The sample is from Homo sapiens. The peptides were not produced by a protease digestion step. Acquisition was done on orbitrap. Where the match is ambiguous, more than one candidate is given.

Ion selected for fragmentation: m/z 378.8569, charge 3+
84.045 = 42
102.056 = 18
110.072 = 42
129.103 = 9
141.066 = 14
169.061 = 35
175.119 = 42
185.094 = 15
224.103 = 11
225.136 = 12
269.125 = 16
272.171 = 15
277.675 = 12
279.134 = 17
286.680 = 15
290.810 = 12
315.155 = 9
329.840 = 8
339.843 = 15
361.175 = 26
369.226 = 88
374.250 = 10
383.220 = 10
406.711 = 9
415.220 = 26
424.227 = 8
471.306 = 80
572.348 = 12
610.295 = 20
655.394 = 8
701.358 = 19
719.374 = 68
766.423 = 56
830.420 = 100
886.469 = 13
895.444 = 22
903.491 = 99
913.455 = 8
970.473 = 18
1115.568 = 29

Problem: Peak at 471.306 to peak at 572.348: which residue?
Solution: Gap 101.042: threonine (T), residue mass 101.048.

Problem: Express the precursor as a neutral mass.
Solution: 1133.549 Da, i.e. (m/z − 1.00728) × 3.

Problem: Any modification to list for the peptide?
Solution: Yes. To be listed: oxidation on M5.

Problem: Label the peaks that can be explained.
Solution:
- y1 +R, 175.12
- y3 +AK, 374.25
- y4 +P, 471.31
- y5 +T, 572.35
- y5++, 286.68
- y7++ +QM[+15.9949], 424.23
- y5-H2O++, 277.68
- y6-CH4SO, 655.39
- y7-NH3, 830.42
- y7-H2O++, 415.22
- b2-H2O, 169.06
- a1, 102.06
- immonium E-H2O, 84.05

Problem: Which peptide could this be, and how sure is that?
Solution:
#1 EGTQM[+15.9949]TPAKR (confidence 99%)

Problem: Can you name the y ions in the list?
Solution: y1, y3, y4, y5 and y7.

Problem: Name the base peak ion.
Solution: m/z 830.420 is identified as y7-NH3, representing the last 7 residues (QMTPAKR), charge 1+ after loss of ammonia.